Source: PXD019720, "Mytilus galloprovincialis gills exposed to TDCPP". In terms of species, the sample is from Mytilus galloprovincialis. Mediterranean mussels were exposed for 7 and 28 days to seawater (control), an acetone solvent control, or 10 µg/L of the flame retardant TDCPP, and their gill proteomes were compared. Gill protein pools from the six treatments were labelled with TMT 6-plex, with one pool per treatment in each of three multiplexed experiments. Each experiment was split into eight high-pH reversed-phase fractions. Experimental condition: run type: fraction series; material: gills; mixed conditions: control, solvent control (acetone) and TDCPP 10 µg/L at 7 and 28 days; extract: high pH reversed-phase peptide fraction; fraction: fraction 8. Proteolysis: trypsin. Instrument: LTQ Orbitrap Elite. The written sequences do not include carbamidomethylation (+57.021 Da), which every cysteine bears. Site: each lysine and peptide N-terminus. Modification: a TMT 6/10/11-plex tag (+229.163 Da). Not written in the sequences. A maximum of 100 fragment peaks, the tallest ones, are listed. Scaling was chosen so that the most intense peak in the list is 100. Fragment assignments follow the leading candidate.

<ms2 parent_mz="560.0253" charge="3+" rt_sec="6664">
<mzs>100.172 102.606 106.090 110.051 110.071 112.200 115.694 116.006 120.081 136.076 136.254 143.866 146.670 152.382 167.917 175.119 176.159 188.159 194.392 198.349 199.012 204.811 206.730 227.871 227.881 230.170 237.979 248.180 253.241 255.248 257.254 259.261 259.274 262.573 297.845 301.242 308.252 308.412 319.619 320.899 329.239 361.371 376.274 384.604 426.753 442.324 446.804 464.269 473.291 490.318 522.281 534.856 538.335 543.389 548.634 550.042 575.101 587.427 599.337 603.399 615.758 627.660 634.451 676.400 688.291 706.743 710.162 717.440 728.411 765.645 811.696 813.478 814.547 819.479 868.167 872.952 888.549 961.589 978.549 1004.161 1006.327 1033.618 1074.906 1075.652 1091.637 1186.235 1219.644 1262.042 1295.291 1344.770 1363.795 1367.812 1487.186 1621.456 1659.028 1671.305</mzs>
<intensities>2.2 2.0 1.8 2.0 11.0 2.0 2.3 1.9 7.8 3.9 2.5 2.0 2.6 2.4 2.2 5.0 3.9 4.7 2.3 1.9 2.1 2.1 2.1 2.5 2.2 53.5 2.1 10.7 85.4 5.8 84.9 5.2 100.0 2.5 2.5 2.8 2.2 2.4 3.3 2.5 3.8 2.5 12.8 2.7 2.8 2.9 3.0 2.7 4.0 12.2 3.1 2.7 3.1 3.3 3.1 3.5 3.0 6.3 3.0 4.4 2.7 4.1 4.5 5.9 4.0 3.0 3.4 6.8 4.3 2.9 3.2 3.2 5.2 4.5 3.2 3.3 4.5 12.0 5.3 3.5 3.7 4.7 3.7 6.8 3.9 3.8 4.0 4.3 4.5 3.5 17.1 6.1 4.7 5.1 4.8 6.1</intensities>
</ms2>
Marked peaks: 120.081 Imm-F | 230.170 tag ion | 376.274 y1 | 473.291 y2-NH3 | 490.318 y2 | 538.335 b5 2+ | 587.427 b1 | 603.399 y3 | 717.440 y4 | 814.547 b3 | 978.549 y6 | 1075.652 b5 | 1091.637 y7
Best match: KINFNLNK - highly likely
Modified residues: only the fixed ones; Calculated mass: 1677.0546 Da; Share of listed intensity explained: 19%; Bonds covered: 7 of 7; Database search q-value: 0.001; Measured neutral mass: 1677.054 Da; Stretches of unproven order: none